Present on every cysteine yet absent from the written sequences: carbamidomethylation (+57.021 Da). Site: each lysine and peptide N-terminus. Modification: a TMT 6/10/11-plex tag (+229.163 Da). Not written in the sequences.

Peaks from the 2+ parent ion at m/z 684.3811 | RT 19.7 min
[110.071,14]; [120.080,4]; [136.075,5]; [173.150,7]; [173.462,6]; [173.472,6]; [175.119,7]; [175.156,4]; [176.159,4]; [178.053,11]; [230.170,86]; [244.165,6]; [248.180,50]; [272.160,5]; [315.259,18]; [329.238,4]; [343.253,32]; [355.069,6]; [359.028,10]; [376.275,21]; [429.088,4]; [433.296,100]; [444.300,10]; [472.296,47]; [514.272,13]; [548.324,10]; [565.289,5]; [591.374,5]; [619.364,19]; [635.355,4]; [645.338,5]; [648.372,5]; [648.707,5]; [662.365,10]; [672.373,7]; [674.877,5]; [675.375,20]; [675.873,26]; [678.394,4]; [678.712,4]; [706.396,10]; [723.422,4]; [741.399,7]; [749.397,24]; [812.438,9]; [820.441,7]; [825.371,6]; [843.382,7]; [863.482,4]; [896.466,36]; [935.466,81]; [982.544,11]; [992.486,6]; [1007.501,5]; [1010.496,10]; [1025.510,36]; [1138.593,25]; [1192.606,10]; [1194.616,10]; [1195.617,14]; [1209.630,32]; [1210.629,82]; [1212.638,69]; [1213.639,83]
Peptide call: LEFSNDGK [99%]
Chemical formula: C55[13C]8H100N12[15N]2O19
Calculated monoisotopic mass: 1366.7498 Da
Mass error: -1.6 ppm
Intensity explained: 51%
Backbone bonds with an ion: 7 of 7
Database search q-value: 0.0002
From protein: Uncharacterized protein (CTHT_0071080, G0SFJ7)
Taxon: Chaetomium thermophilum
Measured neutral mass: 1366.748 Da
Residues the ladder does not order: none
Interpreted peaks:
- y2, 433.30
- tag ion, 230.17
- b6, 935.47
- b2, 472.30
- y6, 896.47
- y7, 1025.51
- b1, 343.25
- parent-NH3++, 675.87
- y5, 749.40
- y1, 376.28
- parent-H2O++, 675.38
- b3, 619.36
- a1, 315.26
- y4, 662.37
- b4, 706.40
- y3, 548.32
- a2, 444.30
- b5, 820.44
- b7, 992.49
- y7-H2O, 1007.50
- a3, 591.37
- y4-NH3, 645.34
- F immonium, 120.08

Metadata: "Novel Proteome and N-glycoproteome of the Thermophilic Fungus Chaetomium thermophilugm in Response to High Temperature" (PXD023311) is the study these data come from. This one is from Thermochaetoides thermophila. Protease: trypsin. Acquisition: HCD on Q Exactive Plus.